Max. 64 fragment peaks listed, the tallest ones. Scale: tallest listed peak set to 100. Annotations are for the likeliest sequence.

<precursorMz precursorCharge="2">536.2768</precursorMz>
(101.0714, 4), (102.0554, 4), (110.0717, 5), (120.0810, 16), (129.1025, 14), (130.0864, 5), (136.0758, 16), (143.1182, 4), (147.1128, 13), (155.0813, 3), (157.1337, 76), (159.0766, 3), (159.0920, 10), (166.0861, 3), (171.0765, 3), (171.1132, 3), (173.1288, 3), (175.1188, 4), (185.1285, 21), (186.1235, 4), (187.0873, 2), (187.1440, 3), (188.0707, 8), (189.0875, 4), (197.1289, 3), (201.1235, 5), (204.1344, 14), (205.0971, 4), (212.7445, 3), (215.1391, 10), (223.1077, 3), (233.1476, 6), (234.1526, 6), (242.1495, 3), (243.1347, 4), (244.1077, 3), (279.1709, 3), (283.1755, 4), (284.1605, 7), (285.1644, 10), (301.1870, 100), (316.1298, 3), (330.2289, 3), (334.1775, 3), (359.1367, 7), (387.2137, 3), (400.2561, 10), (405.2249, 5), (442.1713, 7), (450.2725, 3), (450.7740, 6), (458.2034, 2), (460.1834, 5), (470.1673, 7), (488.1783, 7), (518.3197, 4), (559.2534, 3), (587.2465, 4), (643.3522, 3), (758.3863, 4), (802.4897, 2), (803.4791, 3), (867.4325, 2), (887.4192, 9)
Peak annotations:
y1 +K	147.1128
y2 +G	204.1344
y3 +P	301.1870
y4 +V	400.2561
y6 +GW	643.3522
y7 +D	758.3863
y8 +E	887.4192
b2 +AI	185.1285
y1-H2O	129.1025
y1-NH3	130.0864
y2-H2O	186.1235
y3-H2O	283.1755
y3-NH3	284.1605
a2	157.1337
int(PG)	155.0813
int(VP)	197.1289
int(IE-CO)	215.1391
int(IE)	243.1347
int(GW)	244.1077
int(DGW)	359.1367
int(DGWV)	458.2034
int(EDGW)	488.1783
imm E	102.0554
imm W	159.0920
Sequence: AIEDGWVPGK (99%)
Calculated mass: 1070.5397 Da; Intensity explained: 64%; Backbone bonds with an ion: 7 of 9; Protein match: Ketol-acid reductoisomerase, mitochondrial (ILV5, P06168); Precursor neutral mass: 1070.539 Da; Residues the ladder does not order: A1-I2, G5-W6

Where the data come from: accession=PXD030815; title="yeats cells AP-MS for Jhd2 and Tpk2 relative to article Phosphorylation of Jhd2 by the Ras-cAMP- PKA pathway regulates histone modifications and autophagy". This one is from Saccharomyces cerevisiae. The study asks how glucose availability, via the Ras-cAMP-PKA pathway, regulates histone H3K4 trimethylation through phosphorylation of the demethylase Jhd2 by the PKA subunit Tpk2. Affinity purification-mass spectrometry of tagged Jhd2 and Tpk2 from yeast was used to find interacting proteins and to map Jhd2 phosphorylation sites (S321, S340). Conditions of this sample: material: affinity-purified protein complexes from cell lysate; medium: YPD rich medium; time: grown to OD600 1.0; extract: anti-FLAG or IgG bead affinity purification, on-bead trypsin digest. Peptides were produced with trypsin as the protease. Precursors were fragmented using HCD; instrument: Q Exactive HF.